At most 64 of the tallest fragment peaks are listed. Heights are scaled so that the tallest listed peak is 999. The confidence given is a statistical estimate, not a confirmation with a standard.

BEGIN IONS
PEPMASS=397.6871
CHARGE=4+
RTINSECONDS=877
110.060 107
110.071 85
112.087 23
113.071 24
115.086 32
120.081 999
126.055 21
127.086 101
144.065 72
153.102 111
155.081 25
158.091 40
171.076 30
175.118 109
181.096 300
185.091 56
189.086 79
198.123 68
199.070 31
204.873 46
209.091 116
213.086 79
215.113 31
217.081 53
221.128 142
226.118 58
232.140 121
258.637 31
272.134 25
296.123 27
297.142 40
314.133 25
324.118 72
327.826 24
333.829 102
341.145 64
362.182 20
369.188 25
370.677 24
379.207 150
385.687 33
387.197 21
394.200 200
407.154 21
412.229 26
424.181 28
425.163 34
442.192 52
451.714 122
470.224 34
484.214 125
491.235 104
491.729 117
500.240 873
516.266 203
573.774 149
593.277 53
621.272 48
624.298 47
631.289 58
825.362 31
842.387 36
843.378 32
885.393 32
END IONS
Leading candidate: (+26)-QADTFPDRDHFGR, fairly confident
Modifications: an acetaldehyde adduct on the N-terminus; Precursor mass error: -2.1 ppm; Explained intensity: 79%; Bonds covered: 12 of 12; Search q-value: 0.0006; Protein match: Methylcrotonoyl-CoA carboxylase beta chain, mitochondrial (Mccc2, Q3ULD5); Position in protein: 181-193; Protein's organism: Mus musculus; Residues whose order the peaks leave open: none
Fragment matches: imm(H) (110.071) | imm(R-NH3) (112.087) | imm(F) (120.081) | a1 (127.086) | b1 (155.081) | y1-NH3 (158.091) | y1 (175.118) | int. PD-CO (185.091) | int. DT-CO (189.086) | a2 (198.123) | int. DT-H2O (199.070) | b2-NH3 (209.091) | int. PD (213.086) | y2-NH3 (215.113) | int. DT (217.081) | b2 (226.118) | y2 (232.140) | y4(2+) (258.637) | int. DR (272.134) | b3-NH3 (324.118) | y8(3+) (333.829) | b3 (341.145) | y3-NH3 (362.182) | int. PDR (369.188) | y3 (379.207) | y6-NH3(2+) (385.687) | y6(2+) (394.200) | b4-H2O (424.181) | b4-NH3 (425.163) | b4 (442.192) | y7(2+) (451.714) | int. PDRD (484.214) | y8-H2O(2+) (491.235) | y8-NH3(2+) (491.729) | y8(2+) (500.240) | y4 (516.266) | y9(2+) (573.774) | int. PDRDH (621.272) | y10(2+) (624.298) | y5 (631.289) | y7-NH3 (885.393)

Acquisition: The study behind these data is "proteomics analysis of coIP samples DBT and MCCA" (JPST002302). organism=Mus musculus. Sample details: genotype: wild type; treatment: anti-MCCA antibody pull-down. Proteins were proteolysed with trypsin. Mass spectrometer Q Exactive, fragmentation HCD.